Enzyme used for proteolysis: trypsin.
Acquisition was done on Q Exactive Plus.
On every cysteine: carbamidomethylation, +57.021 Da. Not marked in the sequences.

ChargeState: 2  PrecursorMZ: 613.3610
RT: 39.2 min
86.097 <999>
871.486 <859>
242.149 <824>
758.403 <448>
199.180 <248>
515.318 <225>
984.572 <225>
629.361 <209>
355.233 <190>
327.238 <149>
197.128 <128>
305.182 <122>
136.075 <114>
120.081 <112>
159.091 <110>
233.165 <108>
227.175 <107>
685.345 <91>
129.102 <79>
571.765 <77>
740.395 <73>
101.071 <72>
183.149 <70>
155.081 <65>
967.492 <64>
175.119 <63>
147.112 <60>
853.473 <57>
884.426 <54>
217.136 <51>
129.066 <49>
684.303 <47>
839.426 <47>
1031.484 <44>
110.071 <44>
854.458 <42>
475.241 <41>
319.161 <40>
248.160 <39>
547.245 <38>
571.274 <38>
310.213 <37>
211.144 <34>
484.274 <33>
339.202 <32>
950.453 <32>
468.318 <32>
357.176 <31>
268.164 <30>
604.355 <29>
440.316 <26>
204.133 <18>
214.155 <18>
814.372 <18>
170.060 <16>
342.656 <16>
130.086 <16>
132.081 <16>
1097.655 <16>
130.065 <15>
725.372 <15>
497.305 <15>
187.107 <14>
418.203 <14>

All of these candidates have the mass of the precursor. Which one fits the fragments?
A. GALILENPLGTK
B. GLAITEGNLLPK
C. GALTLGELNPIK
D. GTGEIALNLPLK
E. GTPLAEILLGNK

Choice A, GALILENPLGTK. A count of matched b and y ions gives 13 for A, 5 for B, 5 for C, 1 for D and 1 for E.

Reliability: firm, 99%
Peak annotations: 147.112 y1, 248.160 y2, 305.182 y3, 515.318 y5, 629.361 y6, 758.403 y7, 871.486 y8, 984.572 y9, 1097.655 y10, 129.066 b2, 242.149 b3, 355.233 b4, 468.318 b5, 129.102 y1-H2O, 130.086 y1-NH3, 497.305 y5-H2O, 740.395 y7-H2O, 853.473 y8-H2O, 854.458 y8-NH3, 484.274 y9-NH3++, 101.071 a2, 214.155 a3, 327.238 a4, 604.355 precursor-H2O++, 183.149 internal PL-CO, 199.180 internal LI-CO, 211.144 internal PL, 227.175 internal LI, 268.164 internal PLG, 357.176 internal LEN, 86.097 Imm-L/I